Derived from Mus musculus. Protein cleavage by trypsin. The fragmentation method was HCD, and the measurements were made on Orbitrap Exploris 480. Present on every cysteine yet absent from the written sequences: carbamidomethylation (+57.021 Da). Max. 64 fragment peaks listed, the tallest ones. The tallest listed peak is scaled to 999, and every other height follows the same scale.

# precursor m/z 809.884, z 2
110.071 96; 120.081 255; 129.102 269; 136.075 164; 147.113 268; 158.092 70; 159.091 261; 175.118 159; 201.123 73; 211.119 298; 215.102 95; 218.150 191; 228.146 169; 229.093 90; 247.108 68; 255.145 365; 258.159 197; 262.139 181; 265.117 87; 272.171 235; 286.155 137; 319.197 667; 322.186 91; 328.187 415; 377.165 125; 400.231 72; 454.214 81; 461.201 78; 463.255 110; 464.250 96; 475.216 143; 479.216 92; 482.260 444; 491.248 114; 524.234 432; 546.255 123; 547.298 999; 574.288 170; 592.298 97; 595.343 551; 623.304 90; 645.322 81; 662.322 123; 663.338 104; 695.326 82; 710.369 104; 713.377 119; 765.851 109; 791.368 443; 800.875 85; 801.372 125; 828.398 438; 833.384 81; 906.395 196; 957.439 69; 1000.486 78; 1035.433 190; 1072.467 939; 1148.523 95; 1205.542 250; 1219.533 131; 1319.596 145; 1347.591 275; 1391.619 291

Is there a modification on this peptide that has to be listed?
Nope.

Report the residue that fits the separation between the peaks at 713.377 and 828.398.
The gap amounts to 115.021; the matching residue is aspartate (D) at residue mass 115.027.

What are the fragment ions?
175.118 [y1 +R], 272.171 [y2 +P], 400.231 [y3 +Q], 547.298 [y4 +F], 662.322 [y5 +D], 791.368 [y6 +E], 906.395 [y7 +D], 1035.433 [y8 +E], 1148.523 [y9 +L], 1205.542 [y10 +G], 1391.619 [y11 +W], 228.146 [b2 +AR], 713.377 [b6], 828.398 [b7 +D], 957.439 [b8 +E], 1072.467 [b9 +D], 1219.533 [b10 +F], 1347.591 [b11 +Q], 158.092 [y1-NH3], 255.145 [y2-NH3], 765.851 [y12-NH3 2+], 211.119 [b2-NH3], 454.214 [b4-NH3], 1319.596 [a11], 800.875 [prec-H2O 2+], 801.372 [prec-NH3 2+], 120.081 [imm(F)], 159.091 [imm(W)]

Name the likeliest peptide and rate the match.
ARWGLEDEDFQPR (prob. 99%)

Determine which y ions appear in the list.
y1, y2, y3, y4, y5, y6, y7, y8, y9, y10 and y11.

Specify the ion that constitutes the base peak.
m/z: 547.298 | Ion: y4 | Description: the last 4 residues (FQPR), charge 1+

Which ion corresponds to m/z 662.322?
m/z 662.322 is y5: the last 5 residues (DFQPR), charge 1+.